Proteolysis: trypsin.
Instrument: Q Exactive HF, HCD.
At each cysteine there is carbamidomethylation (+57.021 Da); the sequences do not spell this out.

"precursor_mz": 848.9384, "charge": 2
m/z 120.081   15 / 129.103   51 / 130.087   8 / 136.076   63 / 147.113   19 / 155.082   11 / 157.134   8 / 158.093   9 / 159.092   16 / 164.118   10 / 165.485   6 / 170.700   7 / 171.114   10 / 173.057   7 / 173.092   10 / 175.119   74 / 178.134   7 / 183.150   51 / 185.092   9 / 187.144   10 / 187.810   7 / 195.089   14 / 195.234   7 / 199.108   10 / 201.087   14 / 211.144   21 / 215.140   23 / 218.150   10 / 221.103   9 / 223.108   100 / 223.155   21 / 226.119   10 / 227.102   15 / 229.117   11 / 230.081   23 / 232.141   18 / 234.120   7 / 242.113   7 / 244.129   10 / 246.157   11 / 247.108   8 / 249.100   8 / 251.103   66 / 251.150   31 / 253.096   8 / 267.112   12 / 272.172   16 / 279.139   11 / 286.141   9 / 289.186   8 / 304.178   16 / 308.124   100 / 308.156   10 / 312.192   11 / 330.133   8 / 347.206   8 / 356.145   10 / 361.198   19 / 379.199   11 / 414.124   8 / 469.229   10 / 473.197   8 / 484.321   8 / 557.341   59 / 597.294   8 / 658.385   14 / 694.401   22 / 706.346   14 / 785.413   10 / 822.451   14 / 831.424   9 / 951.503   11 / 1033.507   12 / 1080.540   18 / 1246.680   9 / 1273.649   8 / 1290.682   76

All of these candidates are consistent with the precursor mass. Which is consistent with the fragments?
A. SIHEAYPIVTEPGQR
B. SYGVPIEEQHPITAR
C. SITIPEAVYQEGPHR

B: SYGVPIEEQHPITAR.

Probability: 0.99
Interpreted peaks: 223.108 (a2), 308.124 (b3), 1290.682 (y11), 175.119 (y1), 251.103 (b2), 136.076 (imm. Y), 557.341 (y5), 183.150 (int. PI-CO), 215.140 (int. IT), 694.401 (y6), 211.144 (int. PI), 1080.540 (y9), 246.157 (y2), 951.503 (y8), 155.082 (int. TA-H2O), 312.192 (int. PIT), 173.092 (int. TA), 187.144 (int. IT-CO), 469.229 (int. PIEE), 158.093 (y1-NH3), 1273.649 (y11-NH3), 347.206 (y3)